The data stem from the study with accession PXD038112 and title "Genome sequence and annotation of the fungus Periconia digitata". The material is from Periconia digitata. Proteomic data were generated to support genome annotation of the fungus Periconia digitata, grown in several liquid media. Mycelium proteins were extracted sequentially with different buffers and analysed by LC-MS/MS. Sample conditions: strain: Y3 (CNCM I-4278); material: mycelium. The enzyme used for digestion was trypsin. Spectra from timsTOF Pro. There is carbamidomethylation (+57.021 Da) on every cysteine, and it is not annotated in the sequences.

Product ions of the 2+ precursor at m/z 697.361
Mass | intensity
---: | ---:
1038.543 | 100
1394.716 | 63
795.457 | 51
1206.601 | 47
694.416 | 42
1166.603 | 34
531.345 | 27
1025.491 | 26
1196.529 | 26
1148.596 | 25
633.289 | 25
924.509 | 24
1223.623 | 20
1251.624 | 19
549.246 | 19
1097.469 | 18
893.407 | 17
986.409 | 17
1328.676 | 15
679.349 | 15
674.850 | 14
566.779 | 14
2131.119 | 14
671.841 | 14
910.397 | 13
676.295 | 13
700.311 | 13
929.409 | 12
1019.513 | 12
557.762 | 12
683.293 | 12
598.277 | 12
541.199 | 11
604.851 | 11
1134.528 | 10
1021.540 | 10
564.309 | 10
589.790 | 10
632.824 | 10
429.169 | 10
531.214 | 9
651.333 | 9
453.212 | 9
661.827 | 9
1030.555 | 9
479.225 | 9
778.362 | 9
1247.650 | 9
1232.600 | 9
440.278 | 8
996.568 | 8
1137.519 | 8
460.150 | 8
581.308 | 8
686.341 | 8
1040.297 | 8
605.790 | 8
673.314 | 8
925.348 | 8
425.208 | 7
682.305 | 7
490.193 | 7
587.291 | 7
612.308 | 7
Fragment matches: 531.35 = y(5), 694.42 = y(6), 795.46 = y(7), 924.51 = y(8), 1038.54 = y(9), 1166.60 = y(10), 1223.62 = y(11), 612.31 = y(11)++, 1134.53 = b(11), 1247.65 = b(12), 1021.54 = y(9)-NH3, 1148.60 = y(10)-H2O, 1206.60 = y(11)-NH3, 453.21 = b(5)-NH3, 682.31 = b(7)-H2O, 683.29 = b(7)-NH3, 429.17 = internal-GQNE
Interpretation: GIGQNETYGTLLK
Posterior probability: 99%
Formula: C61H100N16O21
Monoisotopic mass: 1392.7249 Da
Matched intensity: 42%
Cleavages seen: 9 of 12
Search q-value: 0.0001
Organism: Periconia digitata
Measured neutral mass: 1392.707 Da
Order not shown by the fragments: G1-I2, G9-L11